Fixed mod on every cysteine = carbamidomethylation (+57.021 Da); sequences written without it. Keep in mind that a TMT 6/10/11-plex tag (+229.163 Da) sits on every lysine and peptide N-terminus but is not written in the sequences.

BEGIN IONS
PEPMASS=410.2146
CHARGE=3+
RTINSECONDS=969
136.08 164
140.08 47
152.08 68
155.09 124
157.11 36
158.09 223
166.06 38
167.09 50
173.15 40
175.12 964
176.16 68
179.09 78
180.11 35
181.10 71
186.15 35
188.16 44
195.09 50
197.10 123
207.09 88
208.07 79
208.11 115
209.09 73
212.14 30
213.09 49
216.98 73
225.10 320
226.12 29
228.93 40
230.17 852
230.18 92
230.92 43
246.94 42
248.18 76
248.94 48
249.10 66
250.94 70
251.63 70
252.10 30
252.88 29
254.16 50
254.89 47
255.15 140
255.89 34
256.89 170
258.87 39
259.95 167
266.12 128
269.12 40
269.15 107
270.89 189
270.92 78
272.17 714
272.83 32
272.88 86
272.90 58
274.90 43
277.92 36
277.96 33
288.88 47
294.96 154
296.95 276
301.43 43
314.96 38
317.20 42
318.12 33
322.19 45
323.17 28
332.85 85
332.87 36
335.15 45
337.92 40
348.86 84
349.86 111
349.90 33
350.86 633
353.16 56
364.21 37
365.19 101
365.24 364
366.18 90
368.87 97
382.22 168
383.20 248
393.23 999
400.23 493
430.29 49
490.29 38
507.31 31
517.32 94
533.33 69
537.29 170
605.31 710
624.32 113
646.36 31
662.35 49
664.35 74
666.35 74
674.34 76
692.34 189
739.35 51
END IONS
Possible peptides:
1. YPDSHQPR [0.99]
Elemental formula: C51[13C]4H82N15[15N]O16
Calculated monoisotopic mass: 1227.6199 Da
Precursor error: +1.7 ppm
Intensity explained: 60%
Bond coverage: 7 of 7
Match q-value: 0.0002
Source protein: HCLS1-associated protein X-1 (Hax1, O35387)
Protein's organism: Mus musculus
Order taken from the database: none
Explained peaks: 393.23: b1, 175.12: y1, 230.17: cleaved tag, 272.17: y2, 605.31: b3, 400.23: y3, 365.24: a1, 225.10: int. SH, 383.20: y3-NH3, 158.09: y1-NH3, 692.34: b4, 537.29: y4, 382.22: y3-H2O, 136.08: imm(Y), 255.15: y2-NH3, 266.12: int. HQ, 197.10: int. SH-CO, 624.32: y5, 269.15: y4^2+, 207.09: int. SH-H2O, 674.34: b4-H2O, 664.35: a4, 353.16: int. SHQ, 739.35: y6, 254.16: y2-H2O, 213.09: int. PD, 335.15: int. SHQ-H2O, 490.29: b2, 157.11: y1-H2O, 226.12: int. QP

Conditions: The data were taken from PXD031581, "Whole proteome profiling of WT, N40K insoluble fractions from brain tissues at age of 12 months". Species: Mus musculus. Experimental condition: run type: fraction series; material: hippocampus; time: 12 months of age; extract: RIPA-insoluble fraction (8 M urea, 2% SDS); tmt mix: wild type and N40K transgenic; fraction: 30. The peptides come from proteins digested with trypsin. The instrument in this experiment was Q Exactive HF; ions were fragmented by HCD.